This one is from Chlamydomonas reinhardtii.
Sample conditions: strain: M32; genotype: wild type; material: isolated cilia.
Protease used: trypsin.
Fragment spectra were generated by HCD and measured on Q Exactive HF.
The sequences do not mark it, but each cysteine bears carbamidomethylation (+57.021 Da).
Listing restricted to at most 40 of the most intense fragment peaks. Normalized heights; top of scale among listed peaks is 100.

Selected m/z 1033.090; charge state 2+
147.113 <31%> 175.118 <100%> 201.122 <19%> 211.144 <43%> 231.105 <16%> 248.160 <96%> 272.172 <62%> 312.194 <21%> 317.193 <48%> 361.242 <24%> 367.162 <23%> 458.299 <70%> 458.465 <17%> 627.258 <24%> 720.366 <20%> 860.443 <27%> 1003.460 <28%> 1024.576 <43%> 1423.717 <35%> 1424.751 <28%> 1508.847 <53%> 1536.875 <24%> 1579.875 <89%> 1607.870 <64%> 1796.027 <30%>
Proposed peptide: LSRPGIVEATPSSGAIAPLTK, 0.90
Modifications: none
Molecular formula: C91H157N25O29
Monoisotopic mass: 2064.1579 Da
Matched intensity: 49%
Cleavages seen: 6 of 20
Protein match: Uncharacterized protein (CHLRE_01g025400v5, A0A2K3E6E5)
Position in protein: 1303-1323
Peaks accounted for:
* 147.113 = y1 +K
* 248.160 = y2 +T
* 361.242 = y3 +L
* 458.299 = y4 +P
* 201.122 = b2 +LS
* 1024.576 = b10
* 1607.870 = b17
* 1424.751 = y15-NH3
* 1536.875 = y16-H2O
* 1579.875 = a17
* 312.194 = int PLT